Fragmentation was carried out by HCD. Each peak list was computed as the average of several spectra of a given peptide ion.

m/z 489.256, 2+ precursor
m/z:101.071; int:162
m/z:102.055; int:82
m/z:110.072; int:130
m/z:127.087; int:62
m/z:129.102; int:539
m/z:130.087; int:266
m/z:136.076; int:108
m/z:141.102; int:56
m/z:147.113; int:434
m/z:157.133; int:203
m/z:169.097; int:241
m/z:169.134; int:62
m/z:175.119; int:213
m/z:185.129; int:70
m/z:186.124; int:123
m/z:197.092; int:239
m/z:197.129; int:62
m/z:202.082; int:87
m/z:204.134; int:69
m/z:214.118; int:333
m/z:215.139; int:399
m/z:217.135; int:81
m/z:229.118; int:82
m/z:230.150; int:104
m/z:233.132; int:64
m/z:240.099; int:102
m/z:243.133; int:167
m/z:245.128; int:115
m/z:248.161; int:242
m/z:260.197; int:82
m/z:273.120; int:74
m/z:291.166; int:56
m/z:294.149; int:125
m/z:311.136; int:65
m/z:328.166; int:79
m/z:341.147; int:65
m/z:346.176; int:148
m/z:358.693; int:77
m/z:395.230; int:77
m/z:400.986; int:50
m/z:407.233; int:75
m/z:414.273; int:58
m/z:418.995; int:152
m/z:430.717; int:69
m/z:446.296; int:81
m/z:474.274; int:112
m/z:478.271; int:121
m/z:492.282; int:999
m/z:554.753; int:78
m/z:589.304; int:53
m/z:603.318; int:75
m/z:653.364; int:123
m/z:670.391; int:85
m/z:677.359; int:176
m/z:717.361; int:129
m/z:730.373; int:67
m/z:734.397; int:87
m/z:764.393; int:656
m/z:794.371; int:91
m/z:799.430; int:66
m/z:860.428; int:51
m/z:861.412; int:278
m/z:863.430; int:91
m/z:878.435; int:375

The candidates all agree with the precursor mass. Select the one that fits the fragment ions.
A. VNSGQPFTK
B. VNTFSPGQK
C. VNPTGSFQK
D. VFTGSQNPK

Answer: A

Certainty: 99%
Ions assigned:
  492.282 y4
  764.393 y7
  129.102 y1-18
  147.113 y1
  878.435 y8
  214.118 b2
  861.412 y8-17
  130.087 y1-17
  248.161 y2
  197.092 b2-17
  677.359 y6
  101.071 imm(Q)
  346.176 internal-PFT
  186.124 a2
  245.128 internal-PF
  474.274 y4-18
  230.150 y2-18
  202.082 internal-NS
  217.135 internal-PF-28
  328.166 internal-PFT-18
  395.230 y3
  603.318 y5-17
  273.120 internal-SGQ
  430.717 y8-18(2+)
  341.147 b4-17
  860.428 y8-18